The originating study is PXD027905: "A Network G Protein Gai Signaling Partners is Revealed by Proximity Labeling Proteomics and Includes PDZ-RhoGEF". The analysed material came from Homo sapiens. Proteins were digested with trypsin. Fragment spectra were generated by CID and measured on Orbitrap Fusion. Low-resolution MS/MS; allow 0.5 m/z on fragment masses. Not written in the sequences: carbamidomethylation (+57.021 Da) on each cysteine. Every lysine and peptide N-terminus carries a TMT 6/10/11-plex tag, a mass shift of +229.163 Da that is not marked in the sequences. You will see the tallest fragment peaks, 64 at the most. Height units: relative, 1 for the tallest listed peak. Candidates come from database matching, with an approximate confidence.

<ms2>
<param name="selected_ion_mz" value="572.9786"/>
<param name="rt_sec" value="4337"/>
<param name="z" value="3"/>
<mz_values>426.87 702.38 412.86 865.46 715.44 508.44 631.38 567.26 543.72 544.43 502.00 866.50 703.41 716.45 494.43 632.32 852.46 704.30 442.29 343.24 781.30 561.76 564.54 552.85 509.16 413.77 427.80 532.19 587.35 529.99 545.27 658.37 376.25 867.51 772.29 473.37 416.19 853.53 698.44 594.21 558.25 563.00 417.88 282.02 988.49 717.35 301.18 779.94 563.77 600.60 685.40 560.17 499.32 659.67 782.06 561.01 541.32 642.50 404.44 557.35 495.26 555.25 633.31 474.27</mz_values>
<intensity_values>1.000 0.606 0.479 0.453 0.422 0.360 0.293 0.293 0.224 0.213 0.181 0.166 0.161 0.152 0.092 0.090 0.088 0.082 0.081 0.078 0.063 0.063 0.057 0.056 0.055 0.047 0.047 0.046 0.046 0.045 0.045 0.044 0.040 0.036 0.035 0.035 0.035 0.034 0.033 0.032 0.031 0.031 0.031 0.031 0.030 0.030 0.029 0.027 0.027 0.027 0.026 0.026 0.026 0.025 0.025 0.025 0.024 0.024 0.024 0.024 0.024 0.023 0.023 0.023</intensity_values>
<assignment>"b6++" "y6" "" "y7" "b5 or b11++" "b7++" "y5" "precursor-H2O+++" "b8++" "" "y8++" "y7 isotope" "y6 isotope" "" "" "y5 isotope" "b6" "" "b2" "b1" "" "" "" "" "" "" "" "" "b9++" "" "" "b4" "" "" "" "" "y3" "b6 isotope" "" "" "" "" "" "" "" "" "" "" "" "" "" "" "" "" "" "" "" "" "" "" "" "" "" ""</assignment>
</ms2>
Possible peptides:
* LVESGHYASQQIR (prob. 99%)
Modified residues: only the fixed ones; Chemical formula: C72[13C]4H122N21[15N]O23; Explained intensity: 66%; Organism: Homo sapiens; Neutral mass: 1715.914 Da